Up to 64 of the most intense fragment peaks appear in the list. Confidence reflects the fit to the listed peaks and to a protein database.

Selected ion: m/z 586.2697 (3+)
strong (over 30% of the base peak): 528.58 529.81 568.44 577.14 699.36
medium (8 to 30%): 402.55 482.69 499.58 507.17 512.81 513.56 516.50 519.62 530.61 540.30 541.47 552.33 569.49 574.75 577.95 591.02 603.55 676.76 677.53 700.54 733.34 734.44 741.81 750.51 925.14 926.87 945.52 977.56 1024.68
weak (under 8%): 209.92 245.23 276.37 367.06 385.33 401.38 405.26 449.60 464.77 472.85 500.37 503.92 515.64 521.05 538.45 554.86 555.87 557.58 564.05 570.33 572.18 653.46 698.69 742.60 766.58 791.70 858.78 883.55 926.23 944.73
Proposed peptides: {"QM[Oxidation]GSAQNPDIFFQ[Deamidated]TR": "98%"}
Mods: oxidation on M2 and deamidation on Q13
Monoisotopic mass: 1755.7886 Da
Precursor mass error: -0.8 ppm
Backbone bonds with an ion: 5 of 14
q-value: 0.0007
From protein: Pyruvate:ferredoxin oxidoreductase (SAMN02745229_01393, A0A1M5XY24)
Location: 215-229
Neutral mass: 1755.787 Da
Fragment annotation: 699.36 [y5+], 512.81 [y8++], 552.33 [y4+], 733.34 [b7+], 741.81 [y13++ or b13++], 603.55 [b11++], 700.54 [y5+ iso1], 676.76 [b12++], 1024.68 [y8+], 945.52 [b9+], 405.26 [y3+]

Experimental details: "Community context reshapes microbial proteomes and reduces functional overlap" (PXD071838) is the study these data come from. Cleavage enzyme: trypsin. The technique used to fragment the peptides was CID. Fragment tolerance: 0.5 m/z.